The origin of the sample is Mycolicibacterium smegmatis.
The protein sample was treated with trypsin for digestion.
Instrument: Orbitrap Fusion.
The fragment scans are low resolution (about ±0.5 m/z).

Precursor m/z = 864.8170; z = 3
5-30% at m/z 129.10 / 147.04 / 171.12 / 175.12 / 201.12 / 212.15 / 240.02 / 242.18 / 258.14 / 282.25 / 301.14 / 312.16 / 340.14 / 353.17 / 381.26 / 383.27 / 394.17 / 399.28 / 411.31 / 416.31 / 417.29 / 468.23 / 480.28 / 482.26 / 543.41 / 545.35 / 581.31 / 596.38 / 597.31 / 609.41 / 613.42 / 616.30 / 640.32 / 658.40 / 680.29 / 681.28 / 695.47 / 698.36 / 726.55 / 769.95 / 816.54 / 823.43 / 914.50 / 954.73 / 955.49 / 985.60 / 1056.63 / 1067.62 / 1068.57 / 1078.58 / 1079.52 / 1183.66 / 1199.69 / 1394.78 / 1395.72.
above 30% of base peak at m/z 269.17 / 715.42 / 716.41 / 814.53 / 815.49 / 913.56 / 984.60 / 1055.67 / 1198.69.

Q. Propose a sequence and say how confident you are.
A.
* KVSPLAVQMIMPNGAAAVVGLELGAR | confident, 99%

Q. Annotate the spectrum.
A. 175.12 y1+ | 416.31 y4+ | 545.35 y5+ | 658.40 y6+ | 715.42 y7+ | 814.53 y8+ | 913.56 y9+ | 984.60 y10+ | 1055.67 y11+ | 1183.66 y13+ | 1394.78 y15+ | 596.38 b6+ | 695.47 b7+ | 823.43 b8+ | 1067.62 b10+ | 1198.69 b11+ | 399.28 y4-NH3+ | 394.17 b4-H2O+ | 698.36 y7-NH3+ or y15++ | 597.31 b6+ isotope | 716.41 y7+ isotope | 815.49 y8+ isotope | 914.50 y9+ isotope | 985.60 y10+ isotope | 1056.63 y11+ isotope | 1199.69 b11+ isotope | 1395.72 y15+ isotope

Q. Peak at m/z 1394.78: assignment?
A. m/z 1394.78 represents y15+, namely the last 15 residues (PNGAAAVVGLELGAR), charge 1+.

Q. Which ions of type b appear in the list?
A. b6, b7, b8, b10 and b11.

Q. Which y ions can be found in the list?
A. y1, y4, y5, y6, y7, y8, y9, y10, y11, y13 and y15.